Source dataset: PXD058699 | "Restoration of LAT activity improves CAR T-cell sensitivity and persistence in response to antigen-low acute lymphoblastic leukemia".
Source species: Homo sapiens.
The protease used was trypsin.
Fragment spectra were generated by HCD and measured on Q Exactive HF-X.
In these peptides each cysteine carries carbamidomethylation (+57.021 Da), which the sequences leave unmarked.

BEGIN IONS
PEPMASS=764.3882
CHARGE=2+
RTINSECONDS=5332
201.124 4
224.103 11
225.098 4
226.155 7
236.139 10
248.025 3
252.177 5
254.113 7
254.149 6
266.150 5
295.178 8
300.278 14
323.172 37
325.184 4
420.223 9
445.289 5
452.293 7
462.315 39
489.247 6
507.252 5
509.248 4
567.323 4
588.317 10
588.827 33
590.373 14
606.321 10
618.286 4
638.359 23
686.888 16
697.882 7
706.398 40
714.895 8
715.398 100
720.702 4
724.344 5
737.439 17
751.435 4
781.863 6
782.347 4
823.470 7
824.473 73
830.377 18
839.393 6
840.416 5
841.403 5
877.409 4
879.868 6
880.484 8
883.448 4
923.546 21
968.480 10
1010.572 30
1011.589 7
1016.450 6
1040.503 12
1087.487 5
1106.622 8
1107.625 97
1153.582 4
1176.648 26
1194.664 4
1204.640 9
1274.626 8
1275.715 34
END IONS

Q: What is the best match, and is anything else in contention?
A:
- GPVS(ph)PSVSFQPLAR(+6) - very high

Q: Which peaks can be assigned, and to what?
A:
y2	252.177
y4	462.315
y5	590.373
y6	737.439
y7	824.473
y8	923.546
y9	1010.572
y10	1107.625
y11	1274.626
b3	254.149
y4-NH3	445.289
y11-H3PO4	1176.648
y11-H3PO4^2	588.827
y12-H3PO4	1275.715
y12-H3PO4^2	638.359
y13-H3PO4^2	686.888
b3-H2O	236.139
b4-H3PO4	323.172
b5-H3PO4	420.223
b6-H3PO4	507.252
b7-H3PO4	606.321
b10-H3PO4	968.480
a3	226.155
precursor-H3PO4^2	715.398

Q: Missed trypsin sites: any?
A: No.